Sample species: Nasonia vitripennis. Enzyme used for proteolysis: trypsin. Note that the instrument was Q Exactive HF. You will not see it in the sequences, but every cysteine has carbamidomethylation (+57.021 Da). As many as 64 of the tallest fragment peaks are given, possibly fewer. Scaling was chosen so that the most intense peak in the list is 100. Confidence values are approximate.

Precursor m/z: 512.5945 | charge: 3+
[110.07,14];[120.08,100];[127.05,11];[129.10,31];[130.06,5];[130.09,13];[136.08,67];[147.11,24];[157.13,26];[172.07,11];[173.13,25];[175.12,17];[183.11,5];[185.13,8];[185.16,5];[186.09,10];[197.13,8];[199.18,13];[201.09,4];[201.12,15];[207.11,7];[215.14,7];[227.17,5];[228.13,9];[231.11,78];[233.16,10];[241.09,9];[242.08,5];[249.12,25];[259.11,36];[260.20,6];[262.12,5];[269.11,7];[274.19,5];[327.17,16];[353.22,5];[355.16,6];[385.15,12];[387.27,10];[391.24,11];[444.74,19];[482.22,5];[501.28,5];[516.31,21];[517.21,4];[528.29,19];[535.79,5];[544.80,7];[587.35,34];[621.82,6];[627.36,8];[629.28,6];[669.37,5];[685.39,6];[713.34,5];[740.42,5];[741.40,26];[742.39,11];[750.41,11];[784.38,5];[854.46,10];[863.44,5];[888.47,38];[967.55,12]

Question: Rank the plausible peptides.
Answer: EFGNSLFNVHMLK
Match confidence: near certain, 99%

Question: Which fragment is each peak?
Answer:
110.07: H immonium
120.08: F immonium
129.10: y1-H2O+
130.09: y1-NH3+
147.11: y1+
249.12: a2+
259.11: b2-H2O+
260.20: y2+
391.24: y3+
444.74: y7++
482.22: internal-NVHM
501.28: y8++
517.21: b5-H2O+
528.29: y4+
535.79: y9-H2O++
544.80: y9++
621.82: y11-NH3++
627.36: y5+
741.40: y6+
888.47: y7+

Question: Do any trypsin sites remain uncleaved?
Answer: None were missed.

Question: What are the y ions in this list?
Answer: y1, y2, y3, y4, y5, y6, y7, y8 and y9.

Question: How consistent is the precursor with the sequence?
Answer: The deviation from the calculated m/z of 512.5940 is +0.9 ppm.

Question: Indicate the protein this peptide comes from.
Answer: Spectrin beta chain (A0A7M7QIP2), residues 1512 to 1524; the same sequence is also encoded elsewhere (other genes: 8).